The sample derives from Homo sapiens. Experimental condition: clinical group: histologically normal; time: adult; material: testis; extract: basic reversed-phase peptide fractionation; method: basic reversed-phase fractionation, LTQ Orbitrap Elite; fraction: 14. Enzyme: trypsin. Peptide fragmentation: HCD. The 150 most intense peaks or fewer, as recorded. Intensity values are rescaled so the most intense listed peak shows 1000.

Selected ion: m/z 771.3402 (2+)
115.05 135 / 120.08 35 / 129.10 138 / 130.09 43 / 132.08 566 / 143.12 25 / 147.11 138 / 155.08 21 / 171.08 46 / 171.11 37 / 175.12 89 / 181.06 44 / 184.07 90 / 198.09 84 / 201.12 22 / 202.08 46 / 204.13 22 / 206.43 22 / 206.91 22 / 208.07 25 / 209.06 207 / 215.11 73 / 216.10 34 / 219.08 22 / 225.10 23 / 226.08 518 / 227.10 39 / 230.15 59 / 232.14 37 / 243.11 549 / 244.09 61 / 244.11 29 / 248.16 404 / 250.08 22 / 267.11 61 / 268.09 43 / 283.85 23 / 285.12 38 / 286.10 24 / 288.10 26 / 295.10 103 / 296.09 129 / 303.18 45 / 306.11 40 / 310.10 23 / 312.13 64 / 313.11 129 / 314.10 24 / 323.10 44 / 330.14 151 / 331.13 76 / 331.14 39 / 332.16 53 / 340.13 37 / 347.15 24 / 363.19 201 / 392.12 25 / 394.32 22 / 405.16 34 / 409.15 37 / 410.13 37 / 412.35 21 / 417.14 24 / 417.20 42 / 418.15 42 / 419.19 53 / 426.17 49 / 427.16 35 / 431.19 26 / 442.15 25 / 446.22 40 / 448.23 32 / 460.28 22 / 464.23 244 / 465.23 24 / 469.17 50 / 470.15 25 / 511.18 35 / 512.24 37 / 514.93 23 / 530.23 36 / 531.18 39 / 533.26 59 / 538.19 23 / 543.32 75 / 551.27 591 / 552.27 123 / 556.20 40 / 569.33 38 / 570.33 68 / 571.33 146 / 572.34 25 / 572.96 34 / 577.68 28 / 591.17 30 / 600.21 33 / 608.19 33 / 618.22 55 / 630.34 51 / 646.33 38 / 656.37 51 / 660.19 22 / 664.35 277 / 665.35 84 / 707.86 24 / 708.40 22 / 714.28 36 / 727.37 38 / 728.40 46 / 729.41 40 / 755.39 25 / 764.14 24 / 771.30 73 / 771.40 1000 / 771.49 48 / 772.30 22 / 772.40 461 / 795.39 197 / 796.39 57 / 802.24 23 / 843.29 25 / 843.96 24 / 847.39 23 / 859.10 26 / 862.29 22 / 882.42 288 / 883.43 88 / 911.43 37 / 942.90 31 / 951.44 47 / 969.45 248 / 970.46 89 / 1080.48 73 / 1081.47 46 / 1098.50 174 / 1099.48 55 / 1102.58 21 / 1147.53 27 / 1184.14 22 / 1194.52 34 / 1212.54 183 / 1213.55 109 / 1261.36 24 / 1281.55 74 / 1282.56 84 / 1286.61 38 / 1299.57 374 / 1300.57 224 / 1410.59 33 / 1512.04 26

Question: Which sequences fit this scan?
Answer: NQSNESSMLSTDTK
Est. probability: 0.99

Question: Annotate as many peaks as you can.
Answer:
ion	m/z
y1-H2O	129.10
y1-NH3	130.09
y1	147.11
SN-H2O internal	184.07
QS-H2O internal	198.09
LS internal	201.12
SN internal	202.08
a2	215.11
QS internal	216.10
SM internal	219.08
b2-H2O	225.10
b2-NH3	226.08
y2-H2O	230.15
b2	243.11
NE internal	244.09
b2 iso1	244.11
y2	248.16
SSM-H2O internal	288.10
SSM internal	306.11
b3-H2O	312.13
b3-NH3	313.11
b3	330.14
SNE internal	331.13
b3 iso1	331.14
SML internal	332.16
y3	363.19
STDT internal	405.16
LSTD internal	417.20
SNES internal	418.15
SSML internal	419.19
b4-H2O	426.17
b4-NH3	427.16
y4-H2O	446.22
y4	464.23
y4 iso1	465.23
y5-H2O	533.26
y5	551.27
y5 iso1	552.27
b5-NH3	556.20
y6-H2O	646.33
y6	664.35
y6 iso1	665.35
y7	795.39
y7 iso1	796.39
y8	882.42
y8 iso1	883.43
y9-H2O	951.44
y9	969.45
y9 iso1	970.46
y10	1098.50
y11-H2O	1194.52
y11	1212.54
y11 iso1	1213.55
y12-NH3	1282.56
y12	1299.57
y12 iso1	1300.57